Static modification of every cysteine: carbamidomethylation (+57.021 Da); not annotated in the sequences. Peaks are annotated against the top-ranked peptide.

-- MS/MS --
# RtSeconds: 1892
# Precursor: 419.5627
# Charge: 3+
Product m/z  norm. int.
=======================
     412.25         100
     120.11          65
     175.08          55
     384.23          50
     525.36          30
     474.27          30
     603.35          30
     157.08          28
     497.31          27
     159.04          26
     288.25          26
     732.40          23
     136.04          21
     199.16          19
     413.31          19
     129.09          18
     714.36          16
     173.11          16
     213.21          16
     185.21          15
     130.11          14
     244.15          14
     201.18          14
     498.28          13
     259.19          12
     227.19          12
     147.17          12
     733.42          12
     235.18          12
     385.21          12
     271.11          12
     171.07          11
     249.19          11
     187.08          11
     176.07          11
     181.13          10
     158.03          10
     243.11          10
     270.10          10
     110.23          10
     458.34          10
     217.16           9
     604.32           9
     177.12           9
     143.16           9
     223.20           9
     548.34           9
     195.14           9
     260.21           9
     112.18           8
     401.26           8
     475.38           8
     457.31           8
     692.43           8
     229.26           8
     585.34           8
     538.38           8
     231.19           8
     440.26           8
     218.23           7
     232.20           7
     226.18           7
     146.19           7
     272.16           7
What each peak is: 175.08: y1 +R; 288.25: y2 +L; 474.27: y3 +W; 603.35: y4 +E; 732.40: y5 +E; 244.15: b2 +RS; 171.07: b3(2+) +P; 412.25: b4 +A; 525.36: b5 +I; 457.31: y3-17; 585.34: y4-18; 226.18: b2-18; 129.09: a1; 159.04: Imm-W; 413.31: b4 M+1; 475.38: y3 M+1; 604.32: y4 M+1; 733.42: y5 M+1
Call: RSPAIEEWLR 99%
Precursor mass error: -0.8 ppm; Intensity explained: 41%; Bond coverage: 8 of 9; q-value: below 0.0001; Neutral mass: 1255.666 Da

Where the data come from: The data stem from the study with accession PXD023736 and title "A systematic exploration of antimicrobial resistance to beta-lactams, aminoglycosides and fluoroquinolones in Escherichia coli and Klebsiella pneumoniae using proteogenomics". In terms of species, the sample is from Escherichia coli. Proteins were subjected to digestion with trypsin. MS/MS on Orbitrap Fusion Lumos, fragmentation by HCD. Fragment masses are of low resolution, good to about 0.5 m/z.